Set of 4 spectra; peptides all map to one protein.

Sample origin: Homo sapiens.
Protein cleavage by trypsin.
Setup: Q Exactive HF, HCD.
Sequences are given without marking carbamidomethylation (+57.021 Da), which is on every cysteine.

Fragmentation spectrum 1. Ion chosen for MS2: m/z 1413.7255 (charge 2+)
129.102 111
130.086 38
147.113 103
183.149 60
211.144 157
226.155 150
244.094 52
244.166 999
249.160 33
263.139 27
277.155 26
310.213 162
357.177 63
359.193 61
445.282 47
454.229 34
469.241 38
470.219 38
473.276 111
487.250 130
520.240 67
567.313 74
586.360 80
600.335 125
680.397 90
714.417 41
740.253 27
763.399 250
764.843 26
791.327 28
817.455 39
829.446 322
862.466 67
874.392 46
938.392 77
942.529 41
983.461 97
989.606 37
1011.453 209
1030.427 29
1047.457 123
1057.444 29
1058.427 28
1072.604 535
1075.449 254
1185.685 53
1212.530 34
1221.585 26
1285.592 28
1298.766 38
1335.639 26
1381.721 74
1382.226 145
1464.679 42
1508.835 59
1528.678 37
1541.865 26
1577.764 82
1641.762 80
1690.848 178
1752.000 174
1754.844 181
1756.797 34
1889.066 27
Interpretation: VVSM[Oxidation]DENFHPLNELIPLVYIQDPK
Match probability: 99%
Annotation:
m/z 147.113: y1+
m/z 244.166: y2+
m/z 359.193: y3+
m/z 487.250: y4+
m/z 600.335: y5+
m/z 763.399: y6+
m/z 862.466: y7+
m/z 1072.604: y9+
m/z 1185.685: y10+
m/z 1298.766: y11+
m/z 714.417: y12++
m/z 1541.865: y13+
m/z 1752.000: y15+
m/z 1889.066: y16+
m/z 791.327: b7+
m/z 938.392: b8+
m/z 1075.449: b9+
m/z 1285.592: b11+
m/z 1528.678: b13+
m/z 764.843: b13++
m/z 1641.762: b14+
m/z 1754.844: b15+
m/z 129.102: y1-H2O+
m/z 130.086: y1-NH3+
m/z 226.155: y2-H2O+
m/z 469.241: y4-H2O+
m/z 470.219: y4-NH3+
m/z 874.392: b8-CH4SO+
m/z 1011.453: b9-CH4SO+
m/z 1057.444: b9-H2O+
m/z 1058.427: b9-NH3+
m/z 1221.585: b11-CH4SO+
m/z 1335.639: b12-CH4SO+
m/z 1464.679: b13-CH4SO+
m/z 1577.764: b14-CH4SO+
m/z 1690.848: b15-CH4SO+
m/z 1047.457: a9+
m/z 1381.721: precursor-CH4SO++
m/z 183.149: PL-CO internal
m/z 211.144: PL internal
m/z 244.094: EN internal
m/z 249.160: YI-CO internal
m/z 263.139: VY internal
m/z 277.155: YI internal
m/z 310.213: PLV internal
m/z 357.177: LNE internal
m/z 454.229: PLNE internal
m/z 473.276: PLVY internal
m/z 520.240: YIQD internal
m/z 567.313: PLNEL internal
m/z 586.360: PLVYI internal
m/z 680.397: PLNELI internal
m/z 1382.226: precursor-CH4SO++ M+1

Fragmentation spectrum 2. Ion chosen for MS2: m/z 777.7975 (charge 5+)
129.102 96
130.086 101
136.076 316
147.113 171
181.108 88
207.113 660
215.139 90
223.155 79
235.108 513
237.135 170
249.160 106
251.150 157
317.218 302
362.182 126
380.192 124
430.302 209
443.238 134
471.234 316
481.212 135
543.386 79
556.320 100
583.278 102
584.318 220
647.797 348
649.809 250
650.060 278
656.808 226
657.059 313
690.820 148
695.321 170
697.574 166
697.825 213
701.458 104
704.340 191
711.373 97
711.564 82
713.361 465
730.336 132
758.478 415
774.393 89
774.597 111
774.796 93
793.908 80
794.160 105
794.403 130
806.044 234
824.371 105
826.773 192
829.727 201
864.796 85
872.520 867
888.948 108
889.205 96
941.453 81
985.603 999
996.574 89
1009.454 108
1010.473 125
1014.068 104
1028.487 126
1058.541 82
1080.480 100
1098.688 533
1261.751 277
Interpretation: SFVHLEPMSHELPCGHTQTVQAHYILNGGTLLGLK
Match probability: 99%
Annotation:
m/z 147.113: y1+
m/z 317.218: y3+
m/z 430.302: y4+
m/z 543.386: y5+
m/z 701.458: y7+
m/z 758.478: y8+
m/z 872.520: y9+
m/z 985.603: y10+
m/z 1098.688: y11+
m/z 1261.751: y12+
m/z 1014.068: y19++
m/z 826.773: y23+++
m/z 235.108: b2+
m/z 471.234: b4+
m/z 584.318: b5+
m/z 713.361: b6+
m/z 941.453: b8+
m/z 1028.487: b9+
m/z 583.278: b10++
m/z 647.797: b11++
m/z 704.340: b12++
m/z 730.336: b19+++
m/z 806.044: b21+++
m/z 829.727: b22+++
m/z 129.102: y1-H2O+
m/z 130.086: y1-NH3+
m/z 1010.473: b9-H2O+
m/z 207.113: a2+
m/z 443.238: a4+
m/z 556.320: a5+
m/z 774.393: precursor-NH3^5
m/z 215.139: TL internal
m/z 223.155: HL-CO internal
m/z 237.135: VH internal
m/z 251.150: HL internal
m/z 362.182: HLE-H2O internal
m/z 380.192: HLE internal
m/z 695.321: PMSHEL internal
m/z 136.076: imm(Y)
m/z 774.597: precursor-NH3^5 M+1
m/z 774.796: precursor-NH3^5 M+2

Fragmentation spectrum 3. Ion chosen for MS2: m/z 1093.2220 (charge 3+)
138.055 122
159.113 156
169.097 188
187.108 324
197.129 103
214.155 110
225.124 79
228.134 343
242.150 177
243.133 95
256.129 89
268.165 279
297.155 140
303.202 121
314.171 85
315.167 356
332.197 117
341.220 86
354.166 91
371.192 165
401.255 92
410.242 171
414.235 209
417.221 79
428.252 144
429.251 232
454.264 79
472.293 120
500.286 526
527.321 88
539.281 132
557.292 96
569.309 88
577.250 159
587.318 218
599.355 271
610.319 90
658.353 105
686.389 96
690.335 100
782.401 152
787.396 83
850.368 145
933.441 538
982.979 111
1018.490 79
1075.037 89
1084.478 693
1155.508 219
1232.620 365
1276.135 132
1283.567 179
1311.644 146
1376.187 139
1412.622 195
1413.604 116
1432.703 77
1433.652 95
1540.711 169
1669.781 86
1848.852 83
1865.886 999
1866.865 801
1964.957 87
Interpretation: VSVQLEASPAFLAVPVEKEQAPHCICANGR
Match probability: 99%
Annotation:
m/z 417.221: y4+
m/z 577.250: y5+
m/z 690.335: y6+
m/z 850.368: y7+
m/z 1084.478: y9+
m/z 1155.508: y10+
m/z 1283.567: y11+
m/z 1412.622: y12+
m/z 1540.711: y13+
m/z 1669.781: y14+
m/z 1865.886: y16+
m/z 933.441: y16++
m/z 1964.957: y17+
m/z 982.979: y17++
m/z 1018.490: y18++
m/z 1075.037: y19++
m/z 1232.620: y22++
m/z 1276.135: y23++
m/z 1311.644: y24++
m/z 1376.187: y25++
m/z 1432.703: y26++
m/z 187.108: b2+
m/z 414.235: b4+
m/z 527.321: b5+
m/z 1848.852: y16-NH3+
m/z 169.097: b2-H2O+
m/z 268.165: b3-H2O+
m/z 159.113: a2+
m/z 197.129: VP internal
m/z 214.155: QL-CO internal
m/z 225.124: LE-H2O internal
m/z 228.134: VQ internal
m/z 242.150: QL internal
m/z 243.133: LE internal
m/z 256.129: ASP internal
m/z 297.155: QAP internal
m/z 314.171: LEA internal
m/z 315.167: SVQ internal
m/z 332.197: AFL internal
m/z 341.220: VQL internal
m/z 371.192: QLE internal
m/z 428.252: SVQL internal
m/z 429.251: PAFL internal
m/z 454.264: PVEK internal
m/z 500.286: PAFLA internal
m/z 599.355: PAFLAV internal

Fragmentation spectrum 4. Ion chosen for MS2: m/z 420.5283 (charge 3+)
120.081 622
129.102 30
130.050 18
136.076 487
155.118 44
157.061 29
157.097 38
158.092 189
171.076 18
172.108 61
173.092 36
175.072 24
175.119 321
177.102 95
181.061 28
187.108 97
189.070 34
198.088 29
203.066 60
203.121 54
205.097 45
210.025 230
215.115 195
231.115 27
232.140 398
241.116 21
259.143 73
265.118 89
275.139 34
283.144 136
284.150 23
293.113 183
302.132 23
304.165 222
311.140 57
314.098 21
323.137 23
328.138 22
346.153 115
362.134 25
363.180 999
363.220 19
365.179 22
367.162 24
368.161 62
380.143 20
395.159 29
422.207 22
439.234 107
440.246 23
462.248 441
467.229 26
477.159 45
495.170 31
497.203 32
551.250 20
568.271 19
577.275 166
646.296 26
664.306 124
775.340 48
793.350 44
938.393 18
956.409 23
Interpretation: VGFYESDVMGR
Match probability: 99%
Annotation:
m/z 175.119: y1+
m/z 232.140: y2+
m/z 363.180: y3+
m/z 462.248: y4+
m/z 577.275: y5+
m/z 664.306: y6+
m/z 793.350: y7+
m/z 956.409: y8+
m/z 157.097: b2+
m/z 304.165: b3+
m/z 467.229: b4+
m/z 158.092: y1-NH3+
m/z 215.115: y2-NH3+
m/z 346.153: y3-NH3+
m/z 646.296: y6-H2O+
m/z 775.340: y7-H2O+
m/z 129.102: a2+
m/z 439.234: a4+
m/z 175.072: SD-CO internal
m/z 177.102: GF-CO internal
m/z 189.070: MG internal
m/z 203.066: SD internal
m/z 203.121: VM-CO internal
m/z 205.097: GF internal
m/z 231.115: VM internal
m/z 265.118: YE-CO internal
m/z 283.144: FY-CO internal
m/z 293.113: YE internal
m/z 302.132: SDV internal
m/z 311.140: FY internal
m/z 362.134: YES-H2O internal
m/z 368.161: GFY internal
m/z 380.143: YES internal
m/z 495.170: YESD internal
m/z 497.203: GFYE internal
m/z 120.081: imm(F)
m/z 136.076: imm(Y)

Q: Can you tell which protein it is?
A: Alpha-2-macroglobulin (A2M, P01023).

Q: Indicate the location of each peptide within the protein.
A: VVSMDENFHPLNELIPLVYIQDPK (148-171), SFVHLEPMSHELPCGHTQTVQAHYILNGGTLLGLK (457-491), VGFYESDVMGR (705-715), VSVQLEASPAFLAVPVEKEQAPHCICANGR (824-853).

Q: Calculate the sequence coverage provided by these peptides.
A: Coverage: 100 of 1474 residues, 7%.